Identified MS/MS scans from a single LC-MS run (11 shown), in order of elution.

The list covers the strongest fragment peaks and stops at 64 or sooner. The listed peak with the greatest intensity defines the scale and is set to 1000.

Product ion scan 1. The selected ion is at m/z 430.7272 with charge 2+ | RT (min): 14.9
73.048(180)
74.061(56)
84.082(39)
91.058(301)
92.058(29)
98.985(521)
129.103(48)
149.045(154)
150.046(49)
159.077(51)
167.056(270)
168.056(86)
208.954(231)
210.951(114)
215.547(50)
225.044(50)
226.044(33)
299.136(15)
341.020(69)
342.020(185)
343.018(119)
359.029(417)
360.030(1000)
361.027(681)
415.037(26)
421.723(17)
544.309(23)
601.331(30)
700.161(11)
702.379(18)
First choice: TGTGPDGKK
Est. probability: 0.90
Peaks accounted for: 74.061 a1, 159.077 b2, 129.103 y1-H2O, 84.082 imm(K-NH3), 601.331 y6, 544.309 y5, 702.379 y7, 421.723 p-H2O++, 299.136 b4-H2O

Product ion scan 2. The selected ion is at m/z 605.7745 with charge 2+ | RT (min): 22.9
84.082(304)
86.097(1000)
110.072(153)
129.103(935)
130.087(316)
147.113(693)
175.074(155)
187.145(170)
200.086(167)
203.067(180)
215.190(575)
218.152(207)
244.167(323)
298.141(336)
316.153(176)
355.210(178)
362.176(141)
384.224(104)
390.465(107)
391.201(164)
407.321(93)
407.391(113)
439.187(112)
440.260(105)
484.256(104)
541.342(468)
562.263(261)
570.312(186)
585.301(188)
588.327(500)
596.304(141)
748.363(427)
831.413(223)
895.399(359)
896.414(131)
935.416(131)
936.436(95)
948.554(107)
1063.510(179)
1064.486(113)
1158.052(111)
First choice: DSIM(ox)YTEHAK
Est. probability: 0.99
Peaks accounted for: 86.097 imm(L/I), 129.103 y1-H2O, 147.113 y1, 748.363 y6, 895.399 y7, 298.141 b3-H2O, 130.087 y1-NH3, 84.082 imm(K-NH3), 218.152 y2, 585.301 y5, 203.067 b2, 355.210 y3, 316.153 b3, 175.074 a2, 110.072 imm(H), 484.256 y4

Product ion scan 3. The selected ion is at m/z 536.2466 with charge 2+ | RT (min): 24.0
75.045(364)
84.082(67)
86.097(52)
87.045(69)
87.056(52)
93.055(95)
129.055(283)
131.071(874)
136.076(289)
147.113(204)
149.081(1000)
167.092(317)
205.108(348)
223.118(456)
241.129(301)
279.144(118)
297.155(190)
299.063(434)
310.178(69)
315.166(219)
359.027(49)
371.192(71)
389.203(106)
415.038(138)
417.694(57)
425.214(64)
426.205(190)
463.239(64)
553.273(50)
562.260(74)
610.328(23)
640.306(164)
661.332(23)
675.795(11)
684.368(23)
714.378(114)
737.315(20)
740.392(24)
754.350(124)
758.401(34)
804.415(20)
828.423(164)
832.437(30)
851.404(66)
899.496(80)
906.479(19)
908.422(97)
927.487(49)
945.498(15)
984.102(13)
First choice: YGPNSQYSR
Est. probability: 0.90
Peaks accounted for: 136.076 imm(Y), 426.205 y7++, 640.306 y5, 754.350 y6, 908.422 y8, 851.404 y7, 425.214 y3, 417.694 y7-NH3++, 87.056 imm(N), 553.273 y4

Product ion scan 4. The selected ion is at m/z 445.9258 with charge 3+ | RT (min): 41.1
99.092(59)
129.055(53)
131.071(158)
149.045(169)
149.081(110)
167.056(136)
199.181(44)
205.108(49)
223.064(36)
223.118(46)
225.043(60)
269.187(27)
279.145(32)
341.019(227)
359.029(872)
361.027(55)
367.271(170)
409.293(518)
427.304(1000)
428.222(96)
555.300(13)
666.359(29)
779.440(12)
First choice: LIGATTIAEYRK
Est. probability: 0.90
Peaks accounted for: 199.181 a2, 666.359 y5, 555.300 y10++, 779.440 y6

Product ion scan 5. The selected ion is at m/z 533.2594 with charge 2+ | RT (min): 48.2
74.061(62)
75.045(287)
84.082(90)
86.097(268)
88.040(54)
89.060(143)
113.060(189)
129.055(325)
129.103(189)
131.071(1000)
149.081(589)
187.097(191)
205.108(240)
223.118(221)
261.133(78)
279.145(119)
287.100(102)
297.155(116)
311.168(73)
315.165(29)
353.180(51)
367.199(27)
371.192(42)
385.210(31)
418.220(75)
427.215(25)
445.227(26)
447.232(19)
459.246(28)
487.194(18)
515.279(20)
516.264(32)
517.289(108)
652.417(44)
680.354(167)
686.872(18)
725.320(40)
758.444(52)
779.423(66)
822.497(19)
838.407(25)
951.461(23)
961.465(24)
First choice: NGDVYVWGR
Est. probability: 0.90
Peaks accounted for: 680.354 y5, 517.289 y4, 287.100 b3, 418.220 y3, 779.423 y6, 88.040 imm(D), 951.461 y8

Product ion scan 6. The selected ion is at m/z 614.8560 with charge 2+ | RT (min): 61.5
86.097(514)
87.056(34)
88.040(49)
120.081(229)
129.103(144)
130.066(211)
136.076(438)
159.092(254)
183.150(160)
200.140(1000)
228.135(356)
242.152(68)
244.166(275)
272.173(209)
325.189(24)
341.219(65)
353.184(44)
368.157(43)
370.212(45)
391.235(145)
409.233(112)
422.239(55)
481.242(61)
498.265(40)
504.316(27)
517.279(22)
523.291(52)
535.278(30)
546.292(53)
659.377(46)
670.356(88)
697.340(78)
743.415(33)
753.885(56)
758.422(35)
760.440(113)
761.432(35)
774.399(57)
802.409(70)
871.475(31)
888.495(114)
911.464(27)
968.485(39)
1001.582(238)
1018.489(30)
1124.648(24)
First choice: NILQQQLFPK
Est. probability: 0.99
Peaks accounted for: 200.140 a2, 86.097 imm(L/I), 228.135 b2, 244.166 y2, 1001.582 y8, 120.081 imm(F), 391.235 y3, 129.103 y1-H2O, 888.495 y7, 760.440 y6, 242.152 int(LQ), 341.219 b3, 370.212 int(LQQ), 498.265 int(LQQQ), 87.056 a1, 743.415 y6-NH3, 871.475 y7-NH3, 504.316 y4, 517.279 int(QQLF)

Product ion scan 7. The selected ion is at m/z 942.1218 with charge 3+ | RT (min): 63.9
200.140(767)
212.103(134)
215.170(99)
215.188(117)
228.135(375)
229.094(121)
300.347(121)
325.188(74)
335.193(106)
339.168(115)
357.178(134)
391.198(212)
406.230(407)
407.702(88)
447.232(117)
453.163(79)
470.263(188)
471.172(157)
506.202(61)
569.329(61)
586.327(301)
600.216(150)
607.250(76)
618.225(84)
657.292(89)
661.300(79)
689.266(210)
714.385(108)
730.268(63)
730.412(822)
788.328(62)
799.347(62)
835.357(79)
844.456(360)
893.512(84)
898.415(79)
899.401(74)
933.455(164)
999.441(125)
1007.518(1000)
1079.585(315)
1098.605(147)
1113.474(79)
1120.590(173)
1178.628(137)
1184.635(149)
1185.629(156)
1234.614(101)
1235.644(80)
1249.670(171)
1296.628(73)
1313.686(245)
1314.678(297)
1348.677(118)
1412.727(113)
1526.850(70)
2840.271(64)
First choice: NIYNNNTVDLNNSNNIYNPNIATSK
Est. probability: 0.90
Peaks accounted for: 1007.518 y9, 730.412 y7, 200.140 a2, 406.230 y4, 228.135 b2, 844.456 y8, 391.198 b3, 212.103 int(NP), 229.094 int(NN), 1348.677 y12, 335.193 y3, 325.188 int(PNI), 506.202 int(YNNN)

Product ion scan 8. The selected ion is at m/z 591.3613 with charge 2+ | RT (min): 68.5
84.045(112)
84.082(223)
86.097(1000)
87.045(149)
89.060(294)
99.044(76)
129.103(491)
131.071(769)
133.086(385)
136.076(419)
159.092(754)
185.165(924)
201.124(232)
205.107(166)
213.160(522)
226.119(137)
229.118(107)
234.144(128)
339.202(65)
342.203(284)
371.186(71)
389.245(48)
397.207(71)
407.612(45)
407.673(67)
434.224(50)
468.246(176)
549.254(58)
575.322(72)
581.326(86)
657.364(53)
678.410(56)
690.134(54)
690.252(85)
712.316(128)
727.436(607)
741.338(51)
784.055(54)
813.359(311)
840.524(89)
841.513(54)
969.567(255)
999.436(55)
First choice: IVEIPQIELK
Est. probability: 0.90
Peaks accounted for: 86.097 imm(L/I), 185.165 a2, 727.436 y6, 213.160 b2, 129.103 y1-H2O, 342.203 b3, 969.567 y8, 84.082 imm(K-NH3), 468.246 int(EIPQ), 84.045 imm(E-H2O), 840.524 y7, 339.202 int(IPQ), 389.245 y3

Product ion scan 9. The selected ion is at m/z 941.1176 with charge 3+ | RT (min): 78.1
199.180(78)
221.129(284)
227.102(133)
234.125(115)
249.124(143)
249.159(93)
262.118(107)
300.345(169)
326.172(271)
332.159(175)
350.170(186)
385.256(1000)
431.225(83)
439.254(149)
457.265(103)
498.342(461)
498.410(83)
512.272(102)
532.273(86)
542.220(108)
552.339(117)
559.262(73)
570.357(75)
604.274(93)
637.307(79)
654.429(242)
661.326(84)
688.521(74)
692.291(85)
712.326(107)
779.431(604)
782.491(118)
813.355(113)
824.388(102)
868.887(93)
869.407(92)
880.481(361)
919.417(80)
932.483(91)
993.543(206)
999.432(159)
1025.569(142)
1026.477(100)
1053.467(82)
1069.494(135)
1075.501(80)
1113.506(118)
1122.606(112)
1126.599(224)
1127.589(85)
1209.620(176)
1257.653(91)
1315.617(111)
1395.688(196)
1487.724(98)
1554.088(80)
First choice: NFDNLSNSNSQITEMTNEQGVIPLR
Est. probability: 0.90
Peaks accounted for: 385.256 y3, 498.342 y4, 654.429 y6, 1126.599 y10, 1025.569 y9, 782.491 y7, 234.125 a2, 262.118 b2, 1487.724 y13, 604.274 b5, 1257.653 y11

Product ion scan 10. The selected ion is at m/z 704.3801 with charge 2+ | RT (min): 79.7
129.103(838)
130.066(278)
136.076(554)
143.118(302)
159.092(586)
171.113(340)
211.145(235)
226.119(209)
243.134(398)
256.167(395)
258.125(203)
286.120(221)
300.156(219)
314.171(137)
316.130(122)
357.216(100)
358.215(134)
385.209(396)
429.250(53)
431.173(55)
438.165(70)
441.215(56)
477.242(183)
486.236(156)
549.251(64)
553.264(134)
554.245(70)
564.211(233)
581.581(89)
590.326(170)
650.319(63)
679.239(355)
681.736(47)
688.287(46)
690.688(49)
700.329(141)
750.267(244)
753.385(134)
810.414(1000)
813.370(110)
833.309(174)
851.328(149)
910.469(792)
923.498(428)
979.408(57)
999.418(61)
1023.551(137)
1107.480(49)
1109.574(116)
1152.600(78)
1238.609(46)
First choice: AALEIPLFYENK
Est. probability: 0.90
Peaks accounted for: 129.103 y1-H2O, 910.469 y7, 136.076 imm(Y), 385.209 b4, 256.167 b3, 700.329 y5, 1023.551 y8, 314.171 int(ALE), 553.264 y4, 358.215 int(PLF), 357.216 a4, 1152.600 y9, 650.319 int(PLFYE)

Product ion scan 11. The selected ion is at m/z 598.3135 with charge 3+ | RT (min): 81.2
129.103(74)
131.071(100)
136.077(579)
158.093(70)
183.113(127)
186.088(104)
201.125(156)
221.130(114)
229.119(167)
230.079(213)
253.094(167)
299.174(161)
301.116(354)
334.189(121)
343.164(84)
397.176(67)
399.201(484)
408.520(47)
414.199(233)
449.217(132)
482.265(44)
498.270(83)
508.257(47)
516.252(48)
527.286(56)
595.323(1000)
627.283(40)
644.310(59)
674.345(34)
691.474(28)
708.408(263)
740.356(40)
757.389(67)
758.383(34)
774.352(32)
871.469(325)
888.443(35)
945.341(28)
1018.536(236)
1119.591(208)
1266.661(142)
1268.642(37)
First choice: IDNALFTFYLPVHDK
Est. probability: 0.99
Peaks accounted for: 595.323 y5, 136.077 imm(Y), 399.201 y3, 301.116 int(DNA), 871.469 y7, 708.408 y6, 1018.536 y8, 414.199 b4, 230.079 int(DN), 1119.591 y9, 253.094 int(HD), 229.119 b2, 299.174 int(NAL), 201.125 a2, 1266.661 y10, 449.217 int(PVHD), 334.189 int(PVH), 186.088 int(NA), 343.164 b3, 498.270 y4, 129.103 y1-H2O, 158.093 int(NA-CO), 757.389 b7-H2O, 397.176 b4-NH3, 527.286 b5, 758.383 b7-NH3

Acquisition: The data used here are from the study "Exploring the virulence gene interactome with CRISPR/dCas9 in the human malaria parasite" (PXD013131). Taxon: Plasmodium falciparum 3D7. The study identifies proteins associated with var virulence gene regulatory elements in Plasmodium falciparum by targeting a tagged, catalytically inactive Cas9 to var promoters or introns, cross-linking, and immunoprecipitating chromatin for label-free proteomics. A non-targeted dCas9 strain served as background control, with replicate immunoprecipitations per strain. Sample details: strain: 3D7. Protease: trypsin. Which instrument and fragmentation? Q Exactive HF-X and HCD.